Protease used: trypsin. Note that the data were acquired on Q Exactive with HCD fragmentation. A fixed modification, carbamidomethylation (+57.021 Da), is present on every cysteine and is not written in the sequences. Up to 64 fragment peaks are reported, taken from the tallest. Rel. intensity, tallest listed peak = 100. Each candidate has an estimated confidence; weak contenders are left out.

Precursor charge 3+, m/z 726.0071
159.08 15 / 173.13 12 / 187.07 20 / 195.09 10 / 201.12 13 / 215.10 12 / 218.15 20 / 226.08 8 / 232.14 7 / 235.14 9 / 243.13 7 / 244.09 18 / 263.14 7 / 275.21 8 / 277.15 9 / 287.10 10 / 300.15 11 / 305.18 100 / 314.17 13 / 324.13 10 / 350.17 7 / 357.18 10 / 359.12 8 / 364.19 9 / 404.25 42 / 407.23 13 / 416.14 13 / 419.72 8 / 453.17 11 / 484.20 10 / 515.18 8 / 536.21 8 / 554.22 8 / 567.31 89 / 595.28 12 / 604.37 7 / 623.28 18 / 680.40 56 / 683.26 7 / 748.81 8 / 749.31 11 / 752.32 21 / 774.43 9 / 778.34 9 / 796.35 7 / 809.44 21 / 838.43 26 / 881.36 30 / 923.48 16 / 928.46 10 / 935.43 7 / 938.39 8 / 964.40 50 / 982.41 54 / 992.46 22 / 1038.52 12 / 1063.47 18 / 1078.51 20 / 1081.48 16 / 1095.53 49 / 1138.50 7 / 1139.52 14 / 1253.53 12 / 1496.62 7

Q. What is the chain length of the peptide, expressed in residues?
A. Number of residues: 20.

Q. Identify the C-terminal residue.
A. Residue: lysine (K).

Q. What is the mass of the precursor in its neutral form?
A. 2174.999 Da, found by subtracting 1.00728 from the m/z and multiplying the difference by 3.

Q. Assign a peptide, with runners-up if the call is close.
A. ADLEGHEETVGDNEIYVSAK 99%

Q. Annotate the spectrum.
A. y3 at 305.18; y5 at 567.31; y6 at 680.40; b9 at 982.41; b9-H2O at 964.40; y10 at 1095.53; y4 at 404.25; b8 at 881.36; b7 at 752.32; y7 at 809.44; b2 at 187.07; y2 at 218.15; y10-NH3 at 1078.51; b6 at 623.28; b10-H2O at 1063.47; int(NE) at 244.09; b10 at 1081.48; y8 at 923.48; a2 at 159.08; int(GDNE) at 416.14; y2-NH3 at 201.12; b12 at 1253.53; a6 at 595.28; y9 at 1038.52; b14^2+ isotope at 749.31; int(EGHE) at 453.17; b3 at 300.15; int(GH) at 195.09; int(GDN) at 287.10; int(EGH) at 324.13; int(NEI) at 357.18; int(IY) at 277.15; int(YV-CO) at 235.14; int(NE-H2O) at 226.08; int(DNE) at 359.12; b14^2+ at 748.81; b15-H2O^2+ at 796.35; int(LE) at 243.13; b11 at 1138.50; int(YV) at 263.14; b14 at 1496.62; int(YVS) at 350.17